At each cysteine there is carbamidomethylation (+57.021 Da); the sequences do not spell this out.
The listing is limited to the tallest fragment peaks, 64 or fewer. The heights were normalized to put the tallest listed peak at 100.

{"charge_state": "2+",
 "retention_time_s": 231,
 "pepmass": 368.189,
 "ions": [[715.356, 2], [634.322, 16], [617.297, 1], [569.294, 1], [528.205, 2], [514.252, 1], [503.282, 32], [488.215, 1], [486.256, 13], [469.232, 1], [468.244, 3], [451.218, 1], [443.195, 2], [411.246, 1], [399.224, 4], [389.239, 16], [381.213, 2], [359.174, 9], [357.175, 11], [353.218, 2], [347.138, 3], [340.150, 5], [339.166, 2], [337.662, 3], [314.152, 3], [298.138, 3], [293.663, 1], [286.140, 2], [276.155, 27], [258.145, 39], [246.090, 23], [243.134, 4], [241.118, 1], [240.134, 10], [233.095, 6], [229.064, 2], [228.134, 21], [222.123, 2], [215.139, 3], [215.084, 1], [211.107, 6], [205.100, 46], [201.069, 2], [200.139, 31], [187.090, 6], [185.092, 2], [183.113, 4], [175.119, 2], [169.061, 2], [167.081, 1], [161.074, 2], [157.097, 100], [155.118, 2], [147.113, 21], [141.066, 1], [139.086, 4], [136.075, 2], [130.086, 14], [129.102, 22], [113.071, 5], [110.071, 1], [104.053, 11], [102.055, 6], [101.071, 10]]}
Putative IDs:
1) SGSNLEK isolated at M+1, probability 75%
2) VGTMAEK, probability 20%
The fragments do not clearly separate these candidates.
Measured neutral mass: 734.363 Da (M+1 peak)
Ions assigned for the first candidate: y1+ at 147.11, y2+ at 276.16, y3+ at 389.24, y4+ at 503.28, y1-H2O+ at 129.10, y1-NH3+ at 130.09, y2-H2O+ at 258.15, y4-NH3+ at 486.26, p-NH3++ at 359.17, int NLE-H2O at 339.17, int NLE at 357.18, immonium E at 102.06

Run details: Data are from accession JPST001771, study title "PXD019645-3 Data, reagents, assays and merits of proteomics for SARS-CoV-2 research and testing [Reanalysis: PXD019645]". Sample conditions: material: cells. Digestion of the proteins employed trypsin. The instrument was Orbitrap Fusion Lumos.